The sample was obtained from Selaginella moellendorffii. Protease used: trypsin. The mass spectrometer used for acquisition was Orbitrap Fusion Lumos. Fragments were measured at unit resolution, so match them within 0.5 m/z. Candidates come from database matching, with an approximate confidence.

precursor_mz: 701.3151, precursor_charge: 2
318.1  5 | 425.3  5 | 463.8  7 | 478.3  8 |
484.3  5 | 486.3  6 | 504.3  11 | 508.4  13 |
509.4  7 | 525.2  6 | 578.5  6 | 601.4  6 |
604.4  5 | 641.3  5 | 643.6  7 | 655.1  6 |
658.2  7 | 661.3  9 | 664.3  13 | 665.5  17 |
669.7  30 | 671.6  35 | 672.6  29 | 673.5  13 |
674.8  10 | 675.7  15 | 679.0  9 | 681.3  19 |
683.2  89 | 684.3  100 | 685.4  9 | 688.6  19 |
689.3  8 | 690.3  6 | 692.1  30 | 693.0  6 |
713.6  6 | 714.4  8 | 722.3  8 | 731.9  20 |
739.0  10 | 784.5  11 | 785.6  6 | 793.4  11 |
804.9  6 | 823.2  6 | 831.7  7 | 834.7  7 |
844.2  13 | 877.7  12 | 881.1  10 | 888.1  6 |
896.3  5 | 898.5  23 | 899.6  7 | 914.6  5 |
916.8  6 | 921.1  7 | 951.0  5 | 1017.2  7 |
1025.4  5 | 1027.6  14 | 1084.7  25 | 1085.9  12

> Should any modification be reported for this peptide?
Yes, it bears oxidation on M9.

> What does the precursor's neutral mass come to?
First m/z − 1.00728, then × 2: 1400.616 Da.

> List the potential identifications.
GPYGENLYM(+15.99)WR (prob. 0.95)

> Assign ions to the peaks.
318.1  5 ? | 425.3  5 ? | 463.8  7 ? | 478.3  8 ? |
484.3  5 ? | 486.3  6 b5-H2O | 504.3  11 b5 | 508.4  13 y3 |
509.4  7 ? | 525.2  6 ? | 578.5  6 ? | 601.4  6 b6-NH3 |
604.4  5 ? | 641.3  5 ? | 643.6  7 ? | 655.1  6 ? |
658.2  7 ? | 661.3  9 ? | 664.3  13 ? | 665.5  17 ? |
669.7  30 ? | 671.6  35 y4 | 672.6  29 ? | 673.5  13 ? |
674.8  10 ? | 675.7  15 ? | 679.0  9 ? | 681.3  19 ? |
683.2  89 ? | 684.3  100 ? | 685.4  9 ? | 688.6  19 ? |
689.3  8 ? | 690.3  6 ? | 692.1  30 prec-H2O++ | 693.0  6 ? |
713.6  6 b7-H2O | 714.4  8 b7-NH3 | 722.3  8 ? | 731.9  20 ? |
739.0  10 ? | 784.5  11 y5 | 785.6  6 y5 iso1 | 793.4  11 ? |
804.9  6 ? | 823.2  6 ? | 831.7  7 ? | 834.7  7 ? |
844.2  13 ? | 877.7  12 ? | 881.1  10 ? | 888.1  6 ? |
896.3  5 ? | 898.5  23 y6 | 899.6  7 y6 iso1 | 914.6  5 ? |
916.8  6 ? | 921.1  7 ? | 951.0  5 ? | 1017.2  7 ? |
1025.4  5 ? | 1027.6  14 y7 | 1084.7  25 y8 | 1085.9  12 y8 iso1

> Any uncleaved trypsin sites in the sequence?
No.